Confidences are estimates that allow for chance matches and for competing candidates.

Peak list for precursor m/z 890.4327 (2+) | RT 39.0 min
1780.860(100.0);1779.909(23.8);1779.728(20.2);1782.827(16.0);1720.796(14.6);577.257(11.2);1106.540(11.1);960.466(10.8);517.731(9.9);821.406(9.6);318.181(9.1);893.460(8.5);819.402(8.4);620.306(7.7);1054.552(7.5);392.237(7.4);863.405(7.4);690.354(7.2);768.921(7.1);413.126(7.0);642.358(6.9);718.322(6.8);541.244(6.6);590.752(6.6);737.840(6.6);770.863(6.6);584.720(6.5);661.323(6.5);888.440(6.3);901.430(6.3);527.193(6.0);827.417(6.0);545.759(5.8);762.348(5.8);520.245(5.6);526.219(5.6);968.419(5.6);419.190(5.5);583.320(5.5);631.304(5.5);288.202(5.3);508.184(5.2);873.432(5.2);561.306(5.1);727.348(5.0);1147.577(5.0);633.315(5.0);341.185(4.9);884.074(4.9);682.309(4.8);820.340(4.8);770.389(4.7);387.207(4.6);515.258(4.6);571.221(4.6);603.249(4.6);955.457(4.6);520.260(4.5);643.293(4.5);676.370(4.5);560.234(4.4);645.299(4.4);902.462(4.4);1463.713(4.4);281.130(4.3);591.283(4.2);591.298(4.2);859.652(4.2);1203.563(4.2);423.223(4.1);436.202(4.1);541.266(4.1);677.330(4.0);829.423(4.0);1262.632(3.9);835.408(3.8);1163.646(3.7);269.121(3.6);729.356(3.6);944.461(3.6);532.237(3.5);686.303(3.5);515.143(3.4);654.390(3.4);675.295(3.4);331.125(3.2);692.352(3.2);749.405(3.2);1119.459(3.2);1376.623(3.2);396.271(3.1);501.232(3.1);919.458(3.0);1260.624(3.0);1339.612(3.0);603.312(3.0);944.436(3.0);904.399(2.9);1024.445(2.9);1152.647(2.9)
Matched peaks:
- b6, 577.257
- b3, 318.181
- y7, 819.402
- y6, 690.354
- y8-NH3, 901.430
- b4-H2O, 387.207
- y4, 520.260
- y5, 591.298
- b8-H2O, 729.356
- b13, 1260.624
Suggested sequence: FVASGDVADVEVADMVR
Assignment confidence: 0.90
Next best: none close
Bond coverage: 6 of 16
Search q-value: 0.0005
Taxon: Caulobacter vibrioides
Residues whose order the peaks leave open: F1-A3, S4-D6, V7-V10, D14-R17

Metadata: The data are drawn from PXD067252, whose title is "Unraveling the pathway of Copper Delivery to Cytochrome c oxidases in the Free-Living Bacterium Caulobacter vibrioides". The sample was sourced from Caulobacter vibrioides NA1000. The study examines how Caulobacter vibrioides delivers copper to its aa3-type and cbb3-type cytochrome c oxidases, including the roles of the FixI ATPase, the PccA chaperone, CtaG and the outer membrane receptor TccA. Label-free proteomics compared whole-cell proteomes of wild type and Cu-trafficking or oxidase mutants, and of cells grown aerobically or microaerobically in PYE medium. Digestion enzyme: trypsin. Mass spectrometer used: timsTOF Pro.